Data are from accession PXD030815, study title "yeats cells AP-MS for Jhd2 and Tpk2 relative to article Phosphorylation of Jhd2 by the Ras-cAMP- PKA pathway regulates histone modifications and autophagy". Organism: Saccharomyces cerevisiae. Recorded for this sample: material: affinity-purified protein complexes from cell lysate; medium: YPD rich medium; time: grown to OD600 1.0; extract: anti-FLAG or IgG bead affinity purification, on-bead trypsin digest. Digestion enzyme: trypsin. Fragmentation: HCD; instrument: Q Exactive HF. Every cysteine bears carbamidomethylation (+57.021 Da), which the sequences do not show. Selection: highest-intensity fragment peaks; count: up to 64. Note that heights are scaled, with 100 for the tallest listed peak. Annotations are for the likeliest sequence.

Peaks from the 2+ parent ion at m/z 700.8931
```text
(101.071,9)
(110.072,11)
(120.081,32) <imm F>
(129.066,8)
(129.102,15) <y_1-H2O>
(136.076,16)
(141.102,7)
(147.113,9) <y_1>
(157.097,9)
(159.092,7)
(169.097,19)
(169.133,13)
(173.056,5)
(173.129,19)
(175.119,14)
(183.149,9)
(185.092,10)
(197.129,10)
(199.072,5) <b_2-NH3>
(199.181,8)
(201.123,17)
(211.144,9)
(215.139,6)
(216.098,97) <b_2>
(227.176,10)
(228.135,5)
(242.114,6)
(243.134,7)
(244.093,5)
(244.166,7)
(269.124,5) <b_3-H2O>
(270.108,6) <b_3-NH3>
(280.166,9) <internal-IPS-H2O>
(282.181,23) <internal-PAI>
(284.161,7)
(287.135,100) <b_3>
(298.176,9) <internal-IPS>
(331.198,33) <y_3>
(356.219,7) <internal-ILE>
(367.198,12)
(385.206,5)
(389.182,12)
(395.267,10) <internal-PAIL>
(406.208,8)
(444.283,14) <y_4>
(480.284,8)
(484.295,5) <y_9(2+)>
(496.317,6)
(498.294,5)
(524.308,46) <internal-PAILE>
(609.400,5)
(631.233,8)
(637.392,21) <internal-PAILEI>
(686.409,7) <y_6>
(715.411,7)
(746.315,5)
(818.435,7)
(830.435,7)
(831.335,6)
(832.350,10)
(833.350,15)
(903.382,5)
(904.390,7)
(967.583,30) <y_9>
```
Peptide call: TNAFPAILEIPSK, 99%
Mods: none | Chemical formula: C65H105N15O19 | Bond coverage: 7 of 12 | Organism: Saccharomyces cerevisiae | Neutral mass: 1399.772 Da | Cleavage: one end was not made by the enzyme